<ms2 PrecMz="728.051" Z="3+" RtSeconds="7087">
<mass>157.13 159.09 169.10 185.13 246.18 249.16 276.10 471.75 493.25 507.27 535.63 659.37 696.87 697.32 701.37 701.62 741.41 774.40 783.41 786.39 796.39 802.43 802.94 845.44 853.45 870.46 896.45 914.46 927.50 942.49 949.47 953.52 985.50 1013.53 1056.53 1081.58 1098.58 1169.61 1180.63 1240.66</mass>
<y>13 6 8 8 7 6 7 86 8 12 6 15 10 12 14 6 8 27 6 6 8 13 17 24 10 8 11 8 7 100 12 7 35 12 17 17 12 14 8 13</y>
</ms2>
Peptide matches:
#1 AIWEKLEDLAAPADGQVEVK | 99%
PTMs: none | Monoisotopic mass: 2181.1317 Da | Organism: [Clostridium] asparagiforme | Residues the ladder does not order: A1-I2, W3-D8, G15-E18, V19-K20
Labelled peaks:
m/z 157.13: a2
m/z 159.09: W immonium
m/z 169.10: AP internal
m/z 185.13: b2
m/z 246.18: y2
m/z 471.75: y9++
m/z 493.25: b8++
m/z 507.27: y10++
m/z 659.37: y6
m/z 774.40: y7
m/z 845.44: y8
m/z 853.45: b7-NH3
m/z 942.49: y9
m/z 985.50: b8
m/z 1013.53: y10
m/z 1098.58: b9
m/z 1169.61: b10
m/z 1180.63: y12-NH3
m/z 1240.66: b11

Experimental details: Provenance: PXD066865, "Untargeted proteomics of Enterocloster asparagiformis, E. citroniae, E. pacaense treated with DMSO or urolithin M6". Sample details: material: cell lysate; treatment: vehicle (DMSO); time: 4 h. The protein sample was treated with trypsin for digestion. These spectra were measured on Orbitrap Fusion.